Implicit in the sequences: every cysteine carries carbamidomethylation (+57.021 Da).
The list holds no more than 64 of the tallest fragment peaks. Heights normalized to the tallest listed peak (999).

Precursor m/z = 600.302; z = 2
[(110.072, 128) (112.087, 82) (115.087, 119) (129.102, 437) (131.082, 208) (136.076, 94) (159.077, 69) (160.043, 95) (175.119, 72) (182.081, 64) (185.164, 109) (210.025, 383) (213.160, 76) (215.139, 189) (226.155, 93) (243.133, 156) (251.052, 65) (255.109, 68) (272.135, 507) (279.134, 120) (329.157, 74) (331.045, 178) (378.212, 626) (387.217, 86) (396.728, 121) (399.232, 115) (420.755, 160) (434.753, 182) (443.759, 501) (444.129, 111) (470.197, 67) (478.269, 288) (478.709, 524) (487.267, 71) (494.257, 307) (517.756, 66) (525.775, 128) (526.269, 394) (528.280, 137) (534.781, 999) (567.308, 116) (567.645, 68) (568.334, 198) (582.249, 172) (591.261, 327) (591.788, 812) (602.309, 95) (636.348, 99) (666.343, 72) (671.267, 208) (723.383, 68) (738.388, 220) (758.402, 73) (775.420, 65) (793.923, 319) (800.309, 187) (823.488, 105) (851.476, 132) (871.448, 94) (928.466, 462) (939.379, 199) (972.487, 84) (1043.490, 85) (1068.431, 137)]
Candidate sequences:
  RDGPPLRGSNM (prob. 99%)
PTMs: none
Theoretical neutral mass: 1198.5877 Da
Explained intensity: 21%
Backbone bonds with an ion: 6 of 10
From protein: Eukaryotic translation initiation factor 4H (EIF4H, Q15056)
Taxon: Homo sapiens
Observed mass: 1198.589 Da
Residues the ladder does not order: P4-L6, G8-N10
Fragment ions:
* 591.788 = p-NH3^2
* 272.135 = b(2)
* 928.466 = y(9)
* 525.775 = b(10)^2
* 396.728 = b(7)^2
* 636.348 = b(6)
* 871.448 = y(8)
* 1043.490 = y(10)
* 112.087 = imm R-NH3
* 329.157 = b(3)
* 255.109 = b(2)-NH3
* 775.420 = b(7)-NH3

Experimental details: Derived from Homo sapiens. Conditions of this sample: material: prefrontal cortex, sarkosyl-insoluble filament extract; clinical group: FTLD-TDP type C; extract: sarkosyl-insoluble, chymotrypsin digest; fraction: 2. Proteins were digested with chymotrypsin. Recorded with HCD fragmentation (instrument: Q Exactive Plus).